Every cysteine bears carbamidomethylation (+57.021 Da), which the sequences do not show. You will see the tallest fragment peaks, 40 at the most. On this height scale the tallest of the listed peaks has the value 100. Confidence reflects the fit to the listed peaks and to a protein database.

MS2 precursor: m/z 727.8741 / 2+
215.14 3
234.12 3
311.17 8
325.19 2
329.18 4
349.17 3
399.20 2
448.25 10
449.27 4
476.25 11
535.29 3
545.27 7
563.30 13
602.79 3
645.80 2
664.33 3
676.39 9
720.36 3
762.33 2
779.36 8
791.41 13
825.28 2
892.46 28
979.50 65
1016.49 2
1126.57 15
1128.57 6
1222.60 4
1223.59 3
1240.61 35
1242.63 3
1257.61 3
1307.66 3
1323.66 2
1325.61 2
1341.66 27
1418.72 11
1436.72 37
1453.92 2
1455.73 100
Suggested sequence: ITNFSTDIK[hydroxyisobutyryl]DSK (strong, 90%)
Formula: C63H103N15O24; Calculated mass: 1453.7300 Da; Mass error: +2.5 ppm; Share of listed intensity explained: 59%; Protein: Plastin-2 (Lcp1, Q61233); Location: 286-297; Protein's organism: Mus musculus; Precursor neutral mass: 1453.734 Da; Order taken from the database: D10-K12
Ion assignments: 349.17 [y3]; 563.30 [y4]; 676.39 [y5]; 791.41 [y6]; 892.46 [y7]; 979.50 [y8]; 1126.57 [y9]; 1240.61 [y10]; 1341.66 [y11]; 215.14 [b2]; 329.18 [b3]; 476.25 [b4]; 664.33 [b6]; 779.36 [b7]; 1222.60 [y10-18]; 1223.59 [y10-17]; 1323.66 [y11-18]; 311.17 [b3-18]; 545.27 [b5-18]; 762.33 [b7-17]; 602.79 [b10-17(2+)]; 448.25 [a4]

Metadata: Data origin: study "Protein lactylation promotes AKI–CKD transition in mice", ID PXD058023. The biological source of the sample is Mus musculus. Sample conditions: material: kidney. Proteins were digested with trypsin. The mass spectrometer used for acquisition was timsTOF Pro. Fragment m/z values are singly charged equivalents where a charge could be assigned, and as recorded otherwise.